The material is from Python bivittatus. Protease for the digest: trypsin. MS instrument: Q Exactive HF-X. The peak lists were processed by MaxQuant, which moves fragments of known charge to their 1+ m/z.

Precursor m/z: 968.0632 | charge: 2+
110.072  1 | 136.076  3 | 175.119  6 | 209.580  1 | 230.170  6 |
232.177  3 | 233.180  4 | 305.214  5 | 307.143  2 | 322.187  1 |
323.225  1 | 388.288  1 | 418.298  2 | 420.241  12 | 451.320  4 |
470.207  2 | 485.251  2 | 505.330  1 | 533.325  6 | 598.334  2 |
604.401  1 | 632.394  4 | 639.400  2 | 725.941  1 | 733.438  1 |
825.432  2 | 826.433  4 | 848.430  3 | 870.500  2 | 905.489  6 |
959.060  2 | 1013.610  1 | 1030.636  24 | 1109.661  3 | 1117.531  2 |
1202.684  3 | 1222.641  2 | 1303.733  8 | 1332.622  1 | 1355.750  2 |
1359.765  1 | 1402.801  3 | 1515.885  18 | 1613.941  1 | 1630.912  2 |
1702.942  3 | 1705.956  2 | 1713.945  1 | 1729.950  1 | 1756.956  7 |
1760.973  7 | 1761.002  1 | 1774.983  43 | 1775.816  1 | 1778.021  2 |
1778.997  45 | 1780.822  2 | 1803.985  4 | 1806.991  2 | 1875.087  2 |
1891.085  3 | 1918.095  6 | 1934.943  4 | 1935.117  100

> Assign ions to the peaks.
175.119 -> y1 +R | 322.187 -> y2 +F | 485.251 -> y3 +Y | 598.334 -> y4 +L | 1030.636 -> y5 +K(tmtpro) | 1202.684 -> y7 +GD | 1303.733 -> y8 +T | 1402.801 -> y9 +V | 1515.885 -> y10 +L | 420.241 -> b1 +(tmtpro)-D | 533.325 -> b2 +L | 632.394 -> b3 +V | 733.438 -> b4 +T | 905.489 -> b6 +GD | 725.941 -> b8++ +K(tmtpro)L | 1613.941 -> b9 +Y | 1761.002 -> b10 +F | 1013.610 -> y5-NH3 | 505.330 -> a2 | 604.401 -> a3 | 959.060 -> parent-H2O++ | 1935.117 -> parent | 136.076 -> Imm-Y | 305.214 -> intact tag

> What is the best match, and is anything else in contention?
(tmtpro)-DLVTGDK(tmtpro)LYFR
How sure: secure